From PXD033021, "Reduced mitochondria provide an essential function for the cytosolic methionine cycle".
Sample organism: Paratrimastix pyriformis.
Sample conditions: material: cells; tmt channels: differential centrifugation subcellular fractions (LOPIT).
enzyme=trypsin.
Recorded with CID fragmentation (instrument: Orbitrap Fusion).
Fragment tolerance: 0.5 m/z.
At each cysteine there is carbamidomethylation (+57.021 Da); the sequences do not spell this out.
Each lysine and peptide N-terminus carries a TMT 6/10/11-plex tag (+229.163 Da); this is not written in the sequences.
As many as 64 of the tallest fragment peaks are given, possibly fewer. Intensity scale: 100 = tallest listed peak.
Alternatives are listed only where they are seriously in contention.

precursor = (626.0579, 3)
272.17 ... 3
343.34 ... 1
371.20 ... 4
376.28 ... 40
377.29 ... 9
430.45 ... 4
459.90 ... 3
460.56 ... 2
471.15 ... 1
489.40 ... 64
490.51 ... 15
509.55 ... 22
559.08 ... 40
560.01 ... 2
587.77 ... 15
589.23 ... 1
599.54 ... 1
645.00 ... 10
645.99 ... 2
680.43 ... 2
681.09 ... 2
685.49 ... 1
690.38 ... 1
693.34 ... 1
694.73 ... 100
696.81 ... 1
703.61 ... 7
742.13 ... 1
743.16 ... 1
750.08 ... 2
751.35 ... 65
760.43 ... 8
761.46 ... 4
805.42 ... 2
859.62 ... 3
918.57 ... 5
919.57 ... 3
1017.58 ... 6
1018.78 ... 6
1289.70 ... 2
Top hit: ISIFDLVVGDVIK (high, 99%)
PTMs: only the fixed ones
Monoisotopic mass: 1875.1487 Da
Cleavages seen: 9 of 12
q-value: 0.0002
Peaks accounted for: 272.17 is b3(2+) | 376.28 is y1 | 377.29 is y1 isotope | 459.90 is b6(2+) | 489.40 is y2 | 490.51 is y2 isotope | 509.55 is b7(2+) | 559.08 is b8(2+) | 587.77 is b9(2+) | 645.00 is b10(2+) | 694.73 is b11(2+) | 703.61 is y4 | 751.35 is b12(2+) | 760.43 is y5 | 761.46 is y5 isotope | 805.42 is b5 | 859.62 is y6 | 918.57 is b6 | 919.57 is b6 isotope | 1017.58 is b7